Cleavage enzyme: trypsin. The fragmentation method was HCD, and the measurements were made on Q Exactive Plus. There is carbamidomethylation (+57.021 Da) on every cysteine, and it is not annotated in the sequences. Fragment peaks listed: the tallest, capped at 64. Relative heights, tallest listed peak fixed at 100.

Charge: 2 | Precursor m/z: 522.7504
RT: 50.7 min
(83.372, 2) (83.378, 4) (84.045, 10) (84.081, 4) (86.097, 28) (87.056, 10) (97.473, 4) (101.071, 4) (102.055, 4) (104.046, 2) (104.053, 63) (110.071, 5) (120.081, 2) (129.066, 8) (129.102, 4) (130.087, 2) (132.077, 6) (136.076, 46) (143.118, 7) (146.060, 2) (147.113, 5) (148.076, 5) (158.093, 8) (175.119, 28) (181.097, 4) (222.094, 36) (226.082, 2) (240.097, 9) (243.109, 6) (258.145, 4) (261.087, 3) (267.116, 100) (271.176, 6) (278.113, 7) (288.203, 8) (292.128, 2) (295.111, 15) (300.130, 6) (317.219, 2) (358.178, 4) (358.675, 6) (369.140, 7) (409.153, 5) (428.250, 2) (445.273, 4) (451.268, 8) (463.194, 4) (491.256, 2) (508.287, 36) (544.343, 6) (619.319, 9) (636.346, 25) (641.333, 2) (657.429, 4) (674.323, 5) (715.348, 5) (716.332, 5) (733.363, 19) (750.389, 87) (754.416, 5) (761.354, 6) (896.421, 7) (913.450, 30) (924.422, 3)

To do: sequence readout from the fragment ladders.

Neutral precursor mass: 1043.486 Da, from m/z 522.7504 at charge 2+.

y series read C-terminus first; origin at water plus a proton (19.018):
y1 175.119: +156.101 = R
y2 288.203: +113.084 = L/I
y3 451.268: +163.065 = Y
y4 508.287: +57.019 = G
y5 636.346: +128.059 = Q
y6 750.389: +114.043 = N
y7 913.450: +163.061 = Y
From the last y ion to the whole peptide (MH+): 131.04 = M

In the b series, reading runs from the N-terminus and begins at a proton (1.007):
b2 295.111: +294.104 = a mass that would fit F + M(+15.99), or M + Y
b3 409.153: +114.042 = N

The peptide comes out as MYNQGYIR, calculated mass 1043.486 Da. Telling L from I takes more than these masses.

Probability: 99%
Fragment assignments: 175.119 (y(1)) | 288.203 (y(2)) | 451.268 (y(3)) | 508.287 (y(4)) | 636.346 (y(5)) | 750.389 (y(6)) | 913.450 (y(7)) | 295.111 (b(2)) | 409.153 (b(3)) | 158.093 (y(1)-NH3) | 271.176 (y(2)-NH3) | 491.256 (y(4)-NH3) | 619.319 (y(5)-NH3) | 733.363 (y(6)-NH3) | 896.421 (y(7)-NH3) | 267.116 (a(2)) | 243.109 (internal NQ) | 278.113 (internal YN) | 300.130 (internal NQG) | 463.194 (internal YNQG) | 84.045 (imm Q-NH3) | 86.097 (imm L/I) | 87.056 (imm N) | 101.071 (imm Q) | 104.053 (imm M) | 136.076 (imm Y)